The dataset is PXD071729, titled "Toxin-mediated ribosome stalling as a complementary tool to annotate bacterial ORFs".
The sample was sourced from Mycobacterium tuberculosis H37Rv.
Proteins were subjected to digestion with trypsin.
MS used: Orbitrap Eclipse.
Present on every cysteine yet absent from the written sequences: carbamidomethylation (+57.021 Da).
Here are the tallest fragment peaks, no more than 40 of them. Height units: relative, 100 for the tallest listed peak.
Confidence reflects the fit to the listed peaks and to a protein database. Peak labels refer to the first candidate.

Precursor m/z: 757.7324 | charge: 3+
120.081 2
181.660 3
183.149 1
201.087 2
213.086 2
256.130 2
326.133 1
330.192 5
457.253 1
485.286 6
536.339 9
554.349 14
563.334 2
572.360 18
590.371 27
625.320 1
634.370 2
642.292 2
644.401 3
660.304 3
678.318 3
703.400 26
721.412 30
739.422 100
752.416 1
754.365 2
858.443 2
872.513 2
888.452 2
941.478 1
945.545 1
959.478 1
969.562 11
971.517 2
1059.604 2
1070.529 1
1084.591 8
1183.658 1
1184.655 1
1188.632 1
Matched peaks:
mz,ion
644.401,y(6)
872.513,y(8)
969.562,y(9)
485.286,y(9)++
1084.591,y(10)
1183.658,y(11)
678.318,b(7)
888.452,b(9)
959.478,b(10)
256.130,b(3)-H2O
660.304,b(7)-H2O
941.478,b(10)-H2O
1070.529,b(11)-H2O
1184.655,y(11) M+1
Best match: TTAVM[+15.9949]SAPLAEVDPDIAELLAK
P(correct): 90%
Modifications: oxidation on M5
Calculated monoisotopic mass: 2270.1716 Da
Cleavages seen: 8 of 21
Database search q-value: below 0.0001
Protein match: Serine hydroxymethyltransferase 1 (glyA1, P9WGI9)
Residues: 9-30
Taxon: Mycobacterium tuberculosis
Neutral mass: 2270.175 Da
Stretches of unproven order: T1-A7, P8-L9, D15-I16, A17-K22